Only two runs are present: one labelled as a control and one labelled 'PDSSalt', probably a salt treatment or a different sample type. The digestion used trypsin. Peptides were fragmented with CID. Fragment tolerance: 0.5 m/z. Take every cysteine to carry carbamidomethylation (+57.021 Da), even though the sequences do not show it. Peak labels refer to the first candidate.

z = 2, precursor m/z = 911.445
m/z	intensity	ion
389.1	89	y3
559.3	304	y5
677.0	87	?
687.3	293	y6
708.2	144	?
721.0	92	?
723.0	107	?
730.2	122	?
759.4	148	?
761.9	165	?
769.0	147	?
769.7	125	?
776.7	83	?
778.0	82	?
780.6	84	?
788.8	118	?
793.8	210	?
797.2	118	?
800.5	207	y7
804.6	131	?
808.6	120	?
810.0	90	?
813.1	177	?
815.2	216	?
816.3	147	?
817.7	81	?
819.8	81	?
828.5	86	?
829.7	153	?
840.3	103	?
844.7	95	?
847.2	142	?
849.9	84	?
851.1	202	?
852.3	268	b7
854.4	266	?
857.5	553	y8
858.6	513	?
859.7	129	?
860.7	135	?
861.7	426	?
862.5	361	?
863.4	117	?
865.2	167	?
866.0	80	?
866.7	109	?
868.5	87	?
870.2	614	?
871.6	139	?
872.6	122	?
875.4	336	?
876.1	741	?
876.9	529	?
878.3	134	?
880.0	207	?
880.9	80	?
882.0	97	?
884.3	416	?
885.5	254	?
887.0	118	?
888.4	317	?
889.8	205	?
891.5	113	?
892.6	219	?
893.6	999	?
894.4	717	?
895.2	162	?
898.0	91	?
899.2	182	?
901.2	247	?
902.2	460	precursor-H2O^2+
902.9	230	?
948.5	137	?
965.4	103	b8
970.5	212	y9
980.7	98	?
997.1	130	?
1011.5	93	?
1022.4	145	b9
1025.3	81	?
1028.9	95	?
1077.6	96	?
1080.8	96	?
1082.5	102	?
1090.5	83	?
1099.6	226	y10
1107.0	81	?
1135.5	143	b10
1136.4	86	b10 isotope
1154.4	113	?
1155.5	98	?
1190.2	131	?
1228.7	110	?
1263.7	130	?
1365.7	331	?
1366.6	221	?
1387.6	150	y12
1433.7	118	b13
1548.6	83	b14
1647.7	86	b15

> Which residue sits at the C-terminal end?
The residue is arginine (R).

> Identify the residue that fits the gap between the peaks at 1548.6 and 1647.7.
Delta = 99.1; match: valine (V) (residue mass 99.1).

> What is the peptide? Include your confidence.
{"YAEACQELGLQGIDVR": "99%"}